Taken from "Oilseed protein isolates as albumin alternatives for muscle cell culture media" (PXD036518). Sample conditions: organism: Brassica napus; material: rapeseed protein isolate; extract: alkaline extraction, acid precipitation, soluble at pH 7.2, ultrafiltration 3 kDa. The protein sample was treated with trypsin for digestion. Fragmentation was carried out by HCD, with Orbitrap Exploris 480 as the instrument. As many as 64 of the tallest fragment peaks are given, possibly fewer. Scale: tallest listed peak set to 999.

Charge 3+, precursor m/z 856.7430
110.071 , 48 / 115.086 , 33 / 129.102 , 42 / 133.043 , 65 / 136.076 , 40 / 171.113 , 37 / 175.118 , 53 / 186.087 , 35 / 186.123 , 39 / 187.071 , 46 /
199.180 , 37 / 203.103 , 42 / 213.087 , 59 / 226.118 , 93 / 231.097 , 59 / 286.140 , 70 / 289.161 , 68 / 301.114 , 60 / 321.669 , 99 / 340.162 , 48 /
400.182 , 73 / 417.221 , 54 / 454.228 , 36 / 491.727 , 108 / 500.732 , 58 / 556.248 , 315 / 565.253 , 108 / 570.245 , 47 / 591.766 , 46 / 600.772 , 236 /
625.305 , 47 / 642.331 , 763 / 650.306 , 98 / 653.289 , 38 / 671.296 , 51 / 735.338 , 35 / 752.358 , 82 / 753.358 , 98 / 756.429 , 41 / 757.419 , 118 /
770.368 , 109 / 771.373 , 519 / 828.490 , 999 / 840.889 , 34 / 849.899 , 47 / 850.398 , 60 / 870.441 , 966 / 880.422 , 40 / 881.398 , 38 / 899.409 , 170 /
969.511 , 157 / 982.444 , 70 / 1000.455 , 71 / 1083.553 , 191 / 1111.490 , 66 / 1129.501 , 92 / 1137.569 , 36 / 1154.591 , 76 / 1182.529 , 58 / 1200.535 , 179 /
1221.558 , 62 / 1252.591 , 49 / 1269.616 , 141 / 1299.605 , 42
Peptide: NPQTETVETEAVDANVVEPQQGGR
Conf.: medium
Alternatives: PNQTETVETEAVDANVVEPQQGGR, very low
Neutral mass: 2567.207 Da
Matched peaks (best match): {"y1": 175.12, "y3": 289.16, "y4": 417.22, "y6": 642.33, "y6^2+": 321.67, "y7": 771.37, "y8": 870.44, "y9": 969.51, "y10": 1083.55, "y11": 1154.59, "y12": 1269.62, "b3": 340.16, "b5": 570.25, "b6": 671.30, "b7": 770.37, "b8": 899.41, "b9": 1000.46, "b10": 1129.50, "b11": 1200.54, "b12": 1299.61, "y6-NH3": 625.31, "y7-H2O": 753.36, "y11-NH3": 1137.57, "y12-NH3": 1252.59, "b6-H2O": 653.29, "b7-H2O": 752.36, "b8-H2O": 881.40, "b9-H2O": 982.44, "b10-H2O": 1111.49, "b11-H2O": 1182.53, "internal AV": 171.11, "internal AN": 186.09, "internal DA": 187.07, "internal TE-CO": 203.10, "internal TE-H2O": 213.09, "internal PQ": 226.12, "internal TE": 231.10, "internal AVD": 286.14, "internal DAN": 301.11, "internal VDAN": 400.18, "internal VEPQ": 454.23}